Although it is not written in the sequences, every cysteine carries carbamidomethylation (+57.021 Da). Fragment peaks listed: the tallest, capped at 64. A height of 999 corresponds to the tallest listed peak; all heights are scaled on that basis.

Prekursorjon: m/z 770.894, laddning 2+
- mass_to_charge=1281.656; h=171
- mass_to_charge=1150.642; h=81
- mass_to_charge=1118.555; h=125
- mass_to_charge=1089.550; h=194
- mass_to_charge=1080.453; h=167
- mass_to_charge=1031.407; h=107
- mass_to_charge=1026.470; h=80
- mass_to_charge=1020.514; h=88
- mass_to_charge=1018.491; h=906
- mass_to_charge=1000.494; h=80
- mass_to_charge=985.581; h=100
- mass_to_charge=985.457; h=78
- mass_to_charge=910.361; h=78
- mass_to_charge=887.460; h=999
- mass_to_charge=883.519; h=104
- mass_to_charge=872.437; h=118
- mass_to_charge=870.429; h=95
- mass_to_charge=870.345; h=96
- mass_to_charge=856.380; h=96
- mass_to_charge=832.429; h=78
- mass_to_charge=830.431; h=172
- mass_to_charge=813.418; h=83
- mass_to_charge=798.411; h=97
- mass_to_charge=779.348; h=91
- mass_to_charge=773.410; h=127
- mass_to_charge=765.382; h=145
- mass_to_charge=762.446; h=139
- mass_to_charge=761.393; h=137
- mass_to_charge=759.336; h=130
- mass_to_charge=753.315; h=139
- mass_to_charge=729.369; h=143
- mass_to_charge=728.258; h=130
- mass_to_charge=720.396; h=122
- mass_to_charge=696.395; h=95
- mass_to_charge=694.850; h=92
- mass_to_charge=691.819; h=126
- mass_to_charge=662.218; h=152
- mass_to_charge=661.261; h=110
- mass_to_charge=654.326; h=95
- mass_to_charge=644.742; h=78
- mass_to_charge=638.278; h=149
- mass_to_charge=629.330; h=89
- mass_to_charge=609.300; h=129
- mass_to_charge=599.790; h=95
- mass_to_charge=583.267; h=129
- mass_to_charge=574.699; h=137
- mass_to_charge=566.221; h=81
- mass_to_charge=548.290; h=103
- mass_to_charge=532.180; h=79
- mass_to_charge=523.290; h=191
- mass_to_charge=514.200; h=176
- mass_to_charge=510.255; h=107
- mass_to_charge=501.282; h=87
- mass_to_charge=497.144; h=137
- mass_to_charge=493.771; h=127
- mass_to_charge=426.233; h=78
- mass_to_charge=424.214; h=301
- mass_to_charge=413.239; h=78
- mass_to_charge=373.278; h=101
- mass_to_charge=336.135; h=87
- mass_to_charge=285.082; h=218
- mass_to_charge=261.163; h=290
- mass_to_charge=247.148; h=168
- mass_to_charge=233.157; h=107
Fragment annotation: {"y_3": 373.28, "y_7": 830.43, "y_8": 887.46, "y_9": 1018.49, "b_2": 261.16, "b_3": 424.21, "b_4": 523.29, "b_5": 654.33, "y_7-NH3": 813.42, "y_8-NH3": 870.43, "y_9-H2O": 1000.49}
Top hit: FLYVMGNNNDLIK
Confidence in the match: fairly high
Formula: C70H109N17O20S
Explained intensity: 35%
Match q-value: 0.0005
From protein: long-chain-fatty-acid--CoA ligase (Acsbg3, Q08EE8)
Observed mass: 1539.773 Da
Residues whose order the peaks leave open: F1-L2, N7-D10, L11-K13

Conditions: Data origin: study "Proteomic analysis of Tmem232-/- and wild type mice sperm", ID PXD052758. The biological material was derived from Mus musculus. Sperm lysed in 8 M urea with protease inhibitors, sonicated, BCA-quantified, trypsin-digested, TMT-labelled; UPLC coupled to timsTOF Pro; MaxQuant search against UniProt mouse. Conditions of this sample: material: sperm from caudal epididymis; time: 8 weeks old; multiplexed genotypes: Tmem232 knockout and wild type. The proteins were cleaved with trypsin. The mass spectrometer used for acquisition was timsTOF Pro. The peak lists were processed by MaxQuant, which moves fragments of known charge to their 1+ m/z.